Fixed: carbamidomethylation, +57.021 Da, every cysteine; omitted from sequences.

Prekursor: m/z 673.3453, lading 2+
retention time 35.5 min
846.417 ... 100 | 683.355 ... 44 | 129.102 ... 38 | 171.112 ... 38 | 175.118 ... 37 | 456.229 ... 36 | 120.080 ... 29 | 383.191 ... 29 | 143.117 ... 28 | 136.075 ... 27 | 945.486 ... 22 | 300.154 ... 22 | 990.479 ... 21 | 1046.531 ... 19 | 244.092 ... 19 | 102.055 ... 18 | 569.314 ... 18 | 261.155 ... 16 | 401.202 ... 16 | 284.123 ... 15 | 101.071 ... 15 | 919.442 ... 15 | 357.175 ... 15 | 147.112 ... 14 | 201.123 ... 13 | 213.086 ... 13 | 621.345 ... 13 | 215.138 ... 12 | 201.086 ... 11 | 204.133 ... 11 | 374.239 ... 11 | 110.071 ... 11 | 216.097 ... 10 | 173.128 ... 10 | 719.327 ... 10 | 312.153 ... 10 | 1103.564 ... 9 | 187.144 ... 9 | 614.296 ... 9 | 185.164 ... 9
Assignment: VAETVYNIAH[Oxidation]GR, 0.70
Observed mass: 1344.676 Da
Fragment annotation:
Imm-E: 102.055
Imm-H: 110.071
Imm-Y: 136.075
a2: 143.117
b2: 171.112
TV-CO internal: 173.128
y1: 175.118
AE internal: 201.086
TV internal: 201.123
b3: 300.154
b4-H2O: 383.191
b4: 401.202
y4: 456.229
y5: 569.314
y6: 683.355
y7: 846.417
y8: 945.486
y9: 1046.531

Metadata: Organism(s): Phaeodactylum tricornutum. The sample: material: cells. For digestion, trypsin was used. Measured on Q Exactive Plus.